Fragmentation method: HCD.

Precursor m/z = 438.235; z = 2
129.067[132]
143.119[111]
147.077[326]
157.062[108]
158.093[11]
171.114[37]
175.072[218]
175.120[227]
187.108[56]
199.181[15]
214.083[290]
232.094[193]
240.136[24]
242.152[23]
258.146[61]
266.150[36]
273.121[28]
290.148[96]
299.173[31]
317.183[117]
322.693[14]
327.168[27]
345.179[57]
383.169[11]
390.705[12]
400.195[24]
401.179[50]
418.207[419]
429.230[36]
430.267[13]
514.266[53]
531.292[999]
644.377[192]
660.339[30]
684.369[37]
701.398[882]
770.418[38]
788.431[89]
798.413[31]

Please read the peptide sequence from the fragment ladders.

Charge 2+ and m/z 438.235 put the neutral mass of the precursor at 874.455 Da.

Start at 19.018 (water plus a proton) and follow the y series from the C-terminus:
y1 175.120: +156.102 = R
y2 290.148: +115.028 = D
y3 418.207: +128.059 = Q
y4 531.292: +113.085 = L/I
y5 644.377: +113.085 = L/I
y6 701.398: +57.021 = G
y7 788.431: +87.033 = S
From the end of the y ladder to the whole peptide (MH+): 87.03 = S

The b series is read from the N-terminus and starts from a proton (1.007):
b2 175.072: +174.065 = maybe S + S
b3 232.094: +57.022 = G
b4 345.179: +113.085 = L/I

Peptide: SSGLLQDR | calculated mass: 874.451 Da. The steps do not tell L from I, so the letters chosen there are not shown by the ladders.

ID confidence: secure
Ions assigned:
internal GL-CO: 143.119
a2: 147.077
b2-H2O: 157.062
y1-NH3: 158.093
internal GL: 171.114
b2: 175.072
y1: 175.120
b3-H2O: 214.083
b3: 232.094
internal SGL-H2O: 240.136
internal LQ: 242.152
internal SGL: 258.146
y4(2+): 266.150
y2-NH3: 273.121
y2: 290.148
a4: 317.183
y5(2+): 322.693
b4-H2O: 327.168
b4: 345.179
y3-H2O: 400.195
y3-NH3: 401.179
y3: 418.207
parent-H2O(2+): 429.230
y4-NH3: 514.266
y4: 531.292
y5: 644.377
y6-NH3: 684.369
y6: 701.398
y7-H2O: 770.418
y7: 788.431